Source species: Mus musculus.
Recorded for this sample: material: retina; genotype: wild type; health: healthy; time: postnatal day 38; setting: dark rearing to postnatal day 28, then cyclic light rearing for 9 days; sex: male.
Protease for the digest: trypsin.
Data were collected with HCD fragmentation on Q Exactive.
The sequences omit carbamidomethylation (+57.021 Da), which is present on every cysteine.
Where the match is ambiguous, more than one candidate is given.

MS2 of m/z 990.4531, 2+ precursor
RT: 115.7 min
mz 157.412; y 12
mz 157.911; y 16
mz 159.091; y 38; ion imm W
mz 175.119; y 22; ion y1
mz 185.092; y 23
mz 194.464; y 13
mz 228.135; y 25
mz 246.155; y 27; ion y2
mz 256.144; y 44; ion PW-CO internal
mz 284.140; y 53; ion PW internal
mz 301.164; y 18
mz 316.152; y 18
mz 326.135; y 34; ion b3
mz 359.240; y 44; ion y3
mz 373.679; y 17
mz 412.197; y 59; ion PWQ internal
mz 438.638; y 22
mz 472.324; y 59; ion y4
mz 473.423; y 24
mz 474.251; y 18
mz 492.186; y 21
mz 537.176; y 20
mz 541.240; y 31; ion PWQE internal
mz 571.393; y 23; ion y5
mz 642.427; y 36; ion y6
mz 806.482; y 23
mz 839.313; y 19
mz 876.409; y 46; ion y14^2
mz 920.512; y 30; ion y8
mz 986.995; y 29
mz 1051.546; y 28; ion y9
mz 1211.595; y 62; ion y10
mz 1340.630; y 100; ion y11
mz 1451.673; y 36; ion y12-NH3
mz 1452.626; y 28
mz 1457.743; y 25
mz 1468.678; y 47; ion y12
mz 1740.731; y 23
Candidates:
* [Acetyl]-ADPWQECMDYAVILAR	99%
Modifications: acetylation on the N-terminus; Formula: C87H130N22O27S2; Precursor error: -0.0 ppm; Explained intensity: 68%; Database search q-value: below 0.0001; Organism: Mus musculus; Neutral mass: 1978.892 Da